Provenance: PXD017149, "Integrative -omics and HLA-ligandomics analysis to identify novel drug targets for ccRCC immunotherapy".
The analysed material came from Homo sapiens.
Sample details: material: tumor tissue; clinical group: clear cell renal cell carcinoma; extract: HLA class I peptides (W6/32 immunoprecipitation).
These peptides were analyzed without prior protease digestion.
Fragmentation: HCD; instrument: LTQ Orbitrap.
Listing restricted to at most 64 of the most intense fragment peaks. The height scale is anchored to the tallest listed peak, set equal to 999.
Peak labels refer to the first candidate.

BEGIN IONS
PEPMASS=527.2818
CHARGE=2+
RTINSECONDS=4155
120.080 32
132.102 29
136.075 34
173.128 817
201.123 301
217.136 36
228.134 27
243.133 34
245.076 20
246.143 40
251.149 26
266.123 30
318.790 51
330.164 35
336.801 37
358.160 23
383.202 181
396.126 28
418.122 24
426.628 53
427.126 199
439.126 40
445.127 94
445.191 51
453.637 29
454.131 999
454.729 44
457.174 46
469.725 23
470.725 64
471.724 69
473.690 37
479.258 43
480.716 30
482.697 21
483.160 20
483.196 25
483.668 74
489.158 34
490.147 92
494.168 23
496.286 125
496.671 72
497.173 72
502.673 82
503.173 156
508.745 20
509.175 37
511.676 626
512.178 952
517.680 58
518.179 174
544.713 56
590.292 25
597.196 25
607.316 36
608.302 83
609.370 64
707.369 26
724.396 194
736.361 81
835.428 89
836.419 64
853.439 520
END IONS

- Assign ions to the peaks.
  y2 246.143, y3 383.202, y4 496.286, y5 609.370, y6 724.396, y7 853.439, b2 201.123, b3 330.164, b4 445.191, y2-18 228.134, y4-17 479.258, y6-17 707.369, y7-18 835.428, y7-17 836.419, a2 173.128, internal LED 358.160

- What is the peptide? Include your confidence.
  SLEDILHQV
Reliability: secure, 99%

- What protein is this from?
  Fibrinogen gamma chain (FGG, P02679), residues 68 to 76.

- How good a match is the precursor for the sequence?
  The deviation from the calculated m/z of 527.2824 is -1.1 ppm.